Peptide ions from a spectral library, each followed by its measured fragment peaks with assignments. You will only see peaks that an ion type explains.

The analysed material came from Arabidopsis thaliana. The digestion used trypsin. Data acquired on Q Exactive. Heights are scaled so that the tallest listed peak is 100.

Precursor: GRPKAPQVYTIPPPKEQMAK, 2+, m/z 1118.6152
BEGIN PEAKS
197.103|3 b(2)-NH3
214.131|2 b(2)
226.117|2 internal PQ
325.187|2 internal PQV
420.263|2 internal PPPK
477.252|6 y(4)
510.312|2 b(5)
549.302|2 internal PPPKE
606.285|4 y(5)
677.362|7 internal PPPKEQ
831.442|7 y(7)
834.487|2 b(8)
928.495|20 y(8)
944.525|2 b(17)++
1007.535|3 y(9)-H2O
1008.539|3 y(9)-H2O M+1
1010.034|3 b(18)++
1025.544|98 y(9)
1045.571|2 b(19)++
1098.612|2 b(10)
1109.606|6 p-H2O++
1110.113|15 p-NH3++
1138.635|3 y(10)
1183.693|40 a(11)
1194.672|2 b(11)-NH3
1211.688|100 b(11)
1308.752|10 b(12)
1630.952|7 b(15)
1726.922|2 y(15)
1727.918|3 y(15) M+1
1760.016|5 b(16)
END PEAKS
Estimated confidence: 0.99

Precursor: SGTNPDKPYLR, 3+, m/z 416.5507
BEGIN PEAKS
87.056|13 N immonium
117.066|20 a(2)
136.075|11 Y immonium
145.061|21 b(2)
159.077|4 internal GT
175.119|39 y(1)
185.092|4 internal PD-CO
198.087|3 internal TN-H2O
213.087|15 internal PD
216.098|6 internal TN
228.097|5 b(3)-H2O
244.129|4 internal DK
246.107|7 b(3)
274.663|16 y(4)++
288.203|13 y(2)
338.710|6 y(5)++
341.183|7 internal PDK
342.143|5 b(4)-H2O
444.751|77 y(7)++
451.268|16 y(3)
493.258|5 y(8)-NH3++
501.772|13 y(8)++
548.318|100 y(4)
552.292|4 y(9)++
571.801|15 y(10)-H2O++
580.806|20 y(10)++
676.414|29 y(5)
791.439|7 y(6)
888.488|19 y(7)
END PEAKS
Estimated confidence: 0.99